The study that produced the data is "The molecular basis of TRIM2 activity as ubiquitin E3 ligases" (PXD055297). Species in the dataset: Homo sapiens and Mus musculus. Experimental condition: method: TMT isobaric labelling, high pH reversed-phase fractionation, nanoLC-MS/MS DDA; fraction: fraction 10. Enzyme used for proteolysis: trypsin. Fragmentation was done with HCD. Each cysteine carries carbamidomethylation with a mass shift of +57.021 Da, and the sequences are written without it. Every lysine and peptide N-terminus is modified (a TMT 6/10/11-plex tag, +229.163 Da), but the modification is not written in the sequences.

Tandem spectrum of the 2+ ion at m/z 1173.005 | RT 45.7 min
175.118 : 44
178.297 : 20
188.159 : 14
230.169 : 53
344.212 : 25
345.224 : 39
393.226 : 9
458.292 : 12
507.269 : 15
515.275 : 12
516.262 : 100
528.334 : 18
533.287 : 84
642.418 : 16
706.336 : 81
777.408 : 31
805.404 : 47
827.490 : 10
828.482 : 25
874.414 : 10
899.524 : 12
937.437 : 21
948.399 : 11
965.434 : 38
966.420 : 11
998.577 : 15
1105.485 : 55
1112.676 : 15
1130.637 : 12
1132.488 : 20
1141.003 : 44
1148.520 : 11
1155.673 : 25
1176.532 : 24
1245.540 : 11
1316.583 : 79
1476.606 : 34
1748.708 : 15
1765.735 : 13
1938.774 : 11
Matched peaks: 175.118 y1, 393.226 y3, 507.269 y4, 344.212 b1, 516.262 b3, 706.336 b4, 805.404 b5, 965.434 b6, 1176.532 b8, 1105.485 y10-CH4SO, 1316.583 y12-CH4SO, 1476.606 y13-CH4SO, 777.408 a5, 937.437 a6, 1141.003 precursor-CH4SO++, 230.169 tag ion
Sequence: NGDW[+3.9949]VCPNPSCGNM[+15.9949]NFAR [80%]; else NGDW[+3.9949]VCPNP[+15.9949]SCGNMNFAR [5%]
The doubt is over which residue is modified.
Protein match: TAF15 RNA polymerase II, TATA box binding protein (TBP)-associated factor (Taf15, Q8BQ46) | Residues: 353-370 | Protein's organism: Mus musculus | Observed mass: 2343.995 Da